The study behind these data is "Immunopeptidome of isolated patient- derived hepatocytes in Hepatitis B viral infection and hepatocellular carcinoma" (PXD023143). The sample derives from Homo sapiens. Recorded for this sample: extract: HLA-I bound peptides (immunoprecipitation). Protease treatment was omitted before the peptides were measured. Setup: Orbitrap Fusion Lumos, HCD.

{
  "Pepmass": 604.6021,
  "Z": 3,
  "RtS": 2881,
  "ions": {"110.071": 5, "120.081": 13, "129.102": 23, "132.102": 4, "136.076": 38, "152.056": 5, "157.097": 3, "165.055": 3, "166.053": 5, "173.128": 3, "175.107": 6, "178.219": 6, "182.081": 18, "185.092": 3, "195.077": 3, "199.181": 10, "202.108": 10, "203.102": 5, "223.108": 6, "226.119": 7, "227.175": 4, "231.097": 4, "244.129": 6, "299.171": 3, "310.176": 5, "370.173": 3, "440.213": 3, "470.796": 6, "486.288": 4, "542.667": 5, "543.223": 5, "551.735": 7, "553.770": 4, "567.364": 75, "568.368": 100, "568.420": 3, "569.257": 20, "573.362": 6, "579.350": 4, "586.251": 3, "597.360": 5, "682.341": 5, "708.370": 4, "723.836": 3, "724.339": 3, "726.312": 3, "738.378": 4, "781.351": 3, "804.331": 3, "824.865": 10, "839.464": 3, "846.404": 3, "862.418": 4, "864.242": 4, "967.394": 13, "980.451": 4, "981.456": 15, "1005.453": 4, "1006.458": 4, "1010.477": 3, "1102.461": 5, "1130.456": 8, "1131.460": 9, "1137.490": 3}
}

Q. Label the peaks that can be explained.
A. 136.076 imm(Y), 182.081 y1+, 223.108 a2+, 310.176 y2+, 569.257 y5+, 682.341 y6+, 723.836 y12++, 724.339 y12++ 13C, 781.351 y13++, 824.865 y14++, 967.394 b8+, 1102.461 a9+, 1130.456 b9+, 1131.460 b9+ 13C

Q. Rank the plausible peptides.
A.
- YSDMREANYIGSDKY	near certain

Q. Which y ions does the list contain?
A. y1, y2, y5, y6, y12, y13 and y14.

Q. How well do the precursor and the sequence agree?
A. The theoretical value, m/z 604.6017, yields a relative error of +0.7 ppm.

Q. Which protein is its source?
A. Serum amyloid A-1 protein (SAA1, P0DJI8), residues 39 to 53; number of other genes with the same peptide: 1.

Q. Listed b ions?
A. b8 and b9.